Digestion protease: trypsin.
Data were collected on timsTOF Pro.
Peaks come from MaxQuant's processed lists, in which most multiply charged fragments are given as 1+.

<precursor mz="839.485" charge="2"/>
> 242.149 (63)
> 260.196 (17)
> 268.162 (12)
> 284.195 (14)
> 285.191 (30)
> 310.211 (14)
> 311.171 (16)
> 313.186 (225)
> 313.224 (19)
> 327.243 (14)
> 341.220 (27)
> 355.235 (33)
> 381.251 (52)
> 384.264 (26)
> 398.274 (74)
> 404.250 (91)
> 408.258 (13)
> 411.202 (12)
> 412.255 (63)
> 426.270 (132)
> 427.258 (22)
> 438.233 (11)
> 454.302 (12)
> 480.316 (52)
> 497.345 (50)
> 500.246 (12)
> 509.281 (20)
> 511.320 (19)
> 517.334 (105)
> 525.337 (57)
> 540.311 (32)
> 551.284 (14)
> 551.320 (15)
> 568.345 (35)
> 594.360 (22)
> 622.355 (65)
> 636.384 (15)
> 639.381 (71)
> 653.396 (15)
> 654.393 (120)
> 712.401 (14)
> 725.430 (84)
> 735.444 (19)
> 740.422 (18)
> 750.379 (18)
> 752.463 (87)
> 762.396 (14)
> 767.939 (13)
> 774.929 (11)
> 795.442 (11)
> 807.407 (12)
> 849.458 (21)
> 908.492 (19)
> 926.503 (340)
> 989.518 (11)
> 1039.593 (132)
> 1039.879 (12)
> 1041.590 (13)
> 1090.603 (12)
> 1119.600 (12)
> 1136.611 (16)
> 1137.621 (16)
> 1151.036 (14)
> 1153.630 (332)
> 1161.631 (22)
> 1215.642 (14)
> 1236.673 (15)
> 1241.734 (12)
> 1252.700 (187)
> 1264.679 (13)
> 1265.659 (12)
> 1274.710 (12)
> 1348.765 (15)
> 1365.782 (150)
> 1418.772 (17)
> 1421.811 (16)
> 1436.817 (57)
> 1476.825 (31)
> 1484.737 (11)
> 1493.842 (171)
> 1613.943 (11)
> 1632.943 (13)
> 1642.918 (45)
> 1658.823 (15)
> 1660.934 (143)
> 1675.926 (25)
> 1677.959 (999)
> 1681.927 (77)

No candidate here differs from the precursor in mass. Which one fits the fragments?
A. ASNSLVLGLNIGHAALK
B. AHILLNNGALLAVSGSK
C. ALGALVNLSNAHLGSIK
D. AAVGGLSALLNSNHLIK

Choice C, ALGALVNLSNAHLGSIK. Matching the b and y ions to the spectrum gives 2 for A, 2 for B, 21 for C and 5 for D.

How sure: confident, 99%
Fragment matches: 260.196 is y2; 404.250 is y4; 517.334 is y5; 654.393 is y6; 725.430 is y7; 926.503 is y9; 1039.593 is y10; 1153.630 is y11; 1252.700 is y12; 1365.782 is y13; 1436.817 is y14; 1493.842 is y15; 242.149 is b3; 313.186 is b4; 426.270 is b5; 525.337 is b6; 639.381 is b7; 752.463 is b8; 1161.631 is b12; 1274.710 is b13; 1418.772 is b15; 636.384 is y6-H2O; 908.492 is y9-H2O; 1136.611 is y11-NH3; 1348.765 is y13-NH3; 1476.825 is y15-NH3; 408.258 is b5-H2O; 622.355 is b7-NH3; 735.444 is b8-NH3; 285.191 is a4; 398.274 is a5; 497.345 is a6; 1677.959 is precursor; 284.195 is internal ALV; 341.220 is internal GALV; 355.235 is internal LGAL; 1137.621 is y11-NH3 isotope